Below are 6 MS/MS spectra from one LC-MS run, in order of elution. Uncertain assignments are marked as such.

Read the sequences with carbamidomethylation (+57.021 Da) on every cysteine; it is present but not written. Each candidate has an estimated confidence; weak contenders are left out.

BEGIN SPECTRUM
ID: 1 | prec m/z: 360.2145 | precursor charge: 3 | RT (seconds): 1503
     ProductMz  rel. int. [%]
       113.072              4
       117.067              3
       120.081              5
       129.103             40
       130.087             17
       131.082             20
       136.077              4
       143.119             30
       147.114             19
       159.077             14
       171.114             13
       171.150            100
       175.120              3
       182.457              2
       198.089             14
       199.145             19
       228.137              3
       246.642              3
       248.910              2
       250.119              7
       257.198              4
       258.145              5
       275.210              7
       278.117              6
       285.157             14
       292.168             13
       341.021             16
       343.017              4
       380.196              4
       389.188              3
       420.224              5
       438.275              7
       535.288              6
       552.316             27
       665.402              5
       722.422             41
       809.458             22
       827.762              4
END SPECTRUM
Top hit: VVASGLNYKK
Reliability: 99%
Could also be: none found
Formula: C49H83N13O14 | Protein match: NBAS subunit of NRZ tethering complex (NBAS, A2RRP1)
Fragment annotation:
  147.114 y1
  275.210 y2
  438.275 y3
  552.316 y4
  665.402 y5
  722.422 y6
  809.458 y7
  199.145 b2
  129.103 y1-H2O
  130.087 y1-NH3
  257.198 y2-H2O
  535.288 y4-NH3
  171.150 a2
  131.082 int. AS-CO
  143.119 int. VA-CO
  159.077 int. AS
  171.114 int. VA
  228.137 int. LN
  250.119 int. NY-CO
  258.145 int. VAS
  278.117 int. NY
  285.157 int. GLN
  292.168 int. YK
  136.077 imm(Y)

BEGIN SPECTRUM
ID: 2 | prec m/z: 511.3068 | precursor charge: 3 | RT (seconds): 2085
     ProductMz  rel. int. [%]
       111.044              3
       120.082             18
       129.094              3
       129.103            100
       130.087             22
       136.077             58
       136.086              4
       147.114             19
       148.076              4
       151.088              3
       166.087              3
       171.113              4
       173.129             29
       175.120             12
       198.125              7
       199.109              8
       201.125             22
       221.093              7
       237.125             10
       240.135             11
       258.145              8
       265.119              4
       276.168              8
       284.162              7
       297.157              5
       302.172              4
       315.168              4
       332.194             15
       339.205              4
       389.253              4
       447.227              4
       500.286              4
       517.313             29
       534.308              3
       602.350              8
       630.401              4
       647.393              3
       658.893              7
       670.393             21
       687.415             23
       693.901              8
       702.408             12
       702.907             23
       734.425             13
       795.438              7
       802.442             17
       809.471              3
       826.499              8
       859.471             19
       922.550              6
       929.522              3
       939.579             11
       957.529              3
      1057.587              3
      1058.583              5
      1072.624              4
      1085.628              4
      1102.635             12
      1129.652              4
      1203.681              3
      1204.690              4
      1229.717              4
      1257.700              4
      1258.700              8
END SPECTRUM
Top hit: KSLTYLRPLQGQK
Reliability: 99%
Could also be: none found
Formula: C69H118N20O19 | Protein match: NBAS subunit of NRZ tethering complex (NBAS, A2RRP1)
Fragment annotation:
  147.114 y1
  332.194 y3
  670.393 y6
  826.499 y7
  939.579 y8
  1102.635 y9
  1203.681 y10
  602.350 y10++
  658.893 y11++
  702.408 y12++
  129.103 y1-H2O
  130.087 y1-NH3
  258.145 y2-NH3
  315.168 y3-NH3
  809.471 y7-NH3
  922.550 y8-NH3
  693.901 y12-NH3++
  198.125 b2-H2O
  199.109 b2-NH3
  284.162 int. SLT-H2O
  302.172 int. SLT
  339.205 int. PLQ
  534.308 int. TYLR
  136.077 imm(Y)
  1204.690 y10 isotope

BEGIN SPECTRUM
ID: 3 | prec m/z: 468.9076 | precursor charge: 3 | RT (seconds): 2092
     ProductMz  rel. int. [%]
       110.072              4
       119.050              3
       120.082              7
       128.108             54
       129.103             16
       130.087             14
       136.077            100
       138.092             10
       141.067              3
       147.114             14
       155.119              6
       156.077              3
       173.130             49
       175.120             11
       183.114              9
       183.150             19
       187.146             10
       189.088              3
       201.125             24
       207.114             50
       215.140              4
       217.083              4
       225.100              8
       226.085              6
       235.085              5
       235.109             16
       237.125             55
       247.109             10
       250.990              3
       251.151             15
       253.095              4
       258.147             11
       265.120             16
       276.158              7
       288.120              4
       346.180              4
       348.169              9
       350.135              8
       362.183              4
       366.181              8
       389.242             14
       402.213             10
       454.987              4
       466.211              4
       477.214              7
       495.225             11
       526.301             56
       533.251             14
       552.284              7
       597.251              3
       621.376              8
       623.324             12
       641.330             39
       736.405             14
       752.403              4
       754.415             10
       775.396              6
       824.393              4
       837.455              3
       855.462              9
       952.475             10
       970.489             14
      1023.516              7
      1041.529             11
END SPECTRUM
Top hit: VTYADTLN[+0.9840]HLEK
Reliability: 99%
Could also be: none found
Formula: C62H97N15O22 | Protein match: NBAS subunit of NRZ tethering complex (NBAS, A2RRP1)
Fragment annotation:
  147.114 y1
  276.158 y2
  389.242 y3
  526.301 y4
  641.330 y5
  754.415 y6
  855.462 y7
  970.489 y8
  1041.529 y9
  201.125 b2
  129.103 y1-H2O
  130.087 y1-NH3
  258.147 y2-H2O
  623.324 y5-H2O
  736.405 y6-H2O
  837.455 y7-H2O
  952.475 y8-H2O
  1023.516 y9-H2O
  183.114 b2-H2O
  346.180 b3-H2O
  173.130 a2
  187.146 int. TL-CO
  189.088 int. DT-CO
  207.114 int. YA-CO
  215.140 int. TL
  217.083 int. DT
  225.100 int. N[+0.9840]H-CO
  235.109 int. YA
  237.125 int. TY-CO
  247.109 int. TY-H2O
  251.151 int. HL
  253.095 int. N[+0.9840]H
  265.120 int. TY
  288.120 int. ADT
  350.135 int. YAD
  366.181 int. LN[+0.9840]H
  495.225 int. N[+0.9840]HLE
  110.072 imm(H)
  136.077 imm(Y)

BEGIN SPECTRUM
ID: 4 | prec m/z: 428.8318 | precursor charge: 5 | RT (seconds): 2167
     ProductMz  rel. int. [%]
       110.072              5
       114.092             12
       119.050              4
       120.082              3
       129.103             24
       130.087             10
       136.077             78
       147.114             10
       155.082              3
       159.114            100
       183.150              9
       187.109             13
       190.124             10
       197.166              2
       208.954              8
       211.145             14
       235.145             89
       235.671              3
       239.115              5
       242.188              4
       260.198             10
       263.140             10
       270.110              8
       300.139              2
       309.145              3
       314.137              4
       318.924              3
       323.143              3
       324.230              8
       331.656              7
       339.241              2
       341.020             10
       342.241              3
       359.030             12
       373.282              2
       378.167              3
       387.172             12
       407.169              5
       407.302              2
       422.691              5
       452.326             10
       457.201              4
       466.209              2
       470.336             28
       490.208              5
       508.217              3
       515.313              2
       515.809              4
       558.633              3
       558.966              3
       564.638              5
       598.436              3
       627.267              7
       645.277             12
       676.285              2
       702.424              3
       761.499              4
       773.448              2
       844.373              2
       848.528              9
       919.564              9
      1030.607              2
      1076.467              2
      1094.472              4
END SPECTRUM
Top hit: SVYVPGN[+0.9840]HTHQASYKPLLK
Reliability: 60%
Could also be: SVYVPGNHTHQ[+0.9840]ASYKPLLK, probability 35%
Protein match: Sec1 family domain-containing protein 2 (SCFD2, Q8WU76)
Fragment annotation, taking the likeliest candidate:
  147.114 y1
  260.198 y2
  373.282 y3
  470.336 y4
  235.671 y4++
  598.436 y5
  761.499 y6
  848.528 y7
  919.564 y8
  564.638 y15+++
  187.109 b2
  129.103 y1-H2O
  130.087 y1-NH3
  242.188 y2-H2O
  452.326 y4-H2O
  1030.607 y9-NH3
  515.313 y9-H2O++
  515.809 y9-NH3++
  159.114 a2
  155.082 int. PG
  183.150 int. PL-CO
  211.145 int. PL
  235.145 int. VY-CO
  239.115 int. HT
  263.140 int. VY
  270.110 int. PGN[+0.9840]
  324.230 int. PLL
  339.241 int. KPL
  407.169 int. PGN[+0.9840]H
  508.217 int. PGN[+0.9840]HT
  645.277 int. PGN[+0.9840]HTH
  110.072 imm(H)
  136.077 imm(Y)

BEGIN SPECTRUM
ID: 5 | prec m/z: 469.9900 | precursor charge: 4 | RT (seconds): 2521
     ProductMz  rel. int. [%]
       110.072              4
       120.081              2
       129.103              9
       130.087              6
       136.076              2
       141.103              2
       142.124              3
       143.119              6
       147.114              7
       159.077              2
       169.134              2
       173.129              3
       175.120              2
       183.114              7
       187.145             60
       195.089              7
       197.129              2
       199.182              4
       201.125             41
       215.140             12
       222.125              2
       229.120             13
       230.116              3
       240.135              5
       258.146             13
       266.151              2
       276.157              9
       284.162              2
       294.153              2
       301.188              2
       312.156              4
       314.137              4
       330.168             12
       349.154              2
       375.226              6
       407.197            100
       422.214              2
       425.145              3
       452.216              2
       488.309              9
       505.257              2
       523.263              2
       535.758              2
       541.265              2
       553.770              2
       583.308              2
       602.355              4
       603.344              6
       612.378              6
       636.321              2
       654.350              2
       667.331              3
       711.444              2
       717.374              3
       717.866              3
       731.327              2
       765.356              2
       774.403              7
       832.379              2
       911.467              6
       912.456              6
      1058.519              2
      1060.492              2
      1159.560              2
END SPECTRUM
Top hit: TLDLTGAVGHHGDN[+0.9840]LVEK
Reliability: 90%
Could also be: none found
Formula: C80H129N23O29 | Protein match: Sec1 family domain-containing protein 2 (SCFD2, Q8WU76)
Fragment annotation:
  147.114 y1
  276.157 y2
  375.226 y3
  488.309 y4
  603.344 y5
  912.456 y8
  553.770 y10++
  667.331 y13++
  717.866 y14++
  774.403 y15++
  215.140 b2
  330.168 b3
  129.103 y1-H2O
  130.087 y1-NH3
  258.146 y2-H2O
  197.129 b2-H2O
  312.156 b3-H2O
  583.308 b6-H2O
  654.350 b7-H2O
  187.145 a2
  230.116 int. TGA
  425.145 int. HGDN[+0.9840]
  110.072 imm(H)

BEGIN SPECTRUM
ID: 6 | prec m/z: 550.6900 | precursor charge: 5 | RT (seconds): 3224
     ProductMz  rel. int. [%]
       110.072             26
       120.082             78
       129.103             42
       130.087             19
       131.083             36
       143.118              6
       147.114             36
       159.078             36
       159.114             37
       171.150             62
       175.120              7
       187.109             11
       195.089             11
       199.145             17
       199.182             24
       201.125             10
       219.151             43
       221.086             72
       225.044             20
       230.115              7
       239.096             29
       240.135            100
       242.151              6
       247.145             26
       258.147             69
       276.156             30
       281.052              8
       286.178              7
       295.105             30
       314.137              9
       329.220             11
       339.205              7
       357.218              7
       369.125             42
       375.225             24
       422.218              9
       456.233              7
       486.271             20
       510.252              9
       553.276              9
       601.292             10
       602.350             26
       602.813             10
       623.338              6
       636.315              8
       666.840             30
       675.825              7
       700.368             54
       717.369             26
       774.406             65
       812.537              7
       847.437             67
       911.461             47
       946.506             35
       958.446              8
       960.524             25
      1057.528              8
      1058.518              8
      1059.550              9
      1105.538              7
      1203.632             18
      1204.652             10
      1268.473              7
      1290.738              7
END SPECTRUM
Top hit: ASVVFVDRTLDLTGAVGHHGDNLVEK
Reliability: 90%
Could also be: none found
Formula: C120H193N35O39 | Protein match: Sec1 family domain-containing protein 2 (SCFD2, Q8WU76)
Fragment annotation:
  147.114 y1
  276.156 y2
  375.225 y3
  602.350 y5
  717.369 y6
  774.406 y7
  911.461 y8
  456.233 y8++
  1105.538 y10
  553.276 y10++
  602.813 y11++
  666.840 y13++
  159.078 b2
  258.147 b3
  357.218 b4
  1203.632 b11
  129.103 y1-H2O
  130.087 y1-NH3
  240.135 b3-H2O
  339.205 b4-H2O
  486.271 b5-H2O
  700.368 b7-H2O
  131.083 a2
  329.220 a4
  159.114 int. SV-CO
  171.150 int. VV-CO
  187.109 int. SV
  195.089 int. GH
  199.145 int. VV
  219.151 int. VF-CO
  230.115 int. TGA
  247.145 int. VF
  286.178 int. SVV
  110.072 imm(H)
  120.082 imm(F)

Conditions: The origin of the sample is Homo sapiens. Peptides were produced with trypsin as the protease. Which fragmentation method? HCD.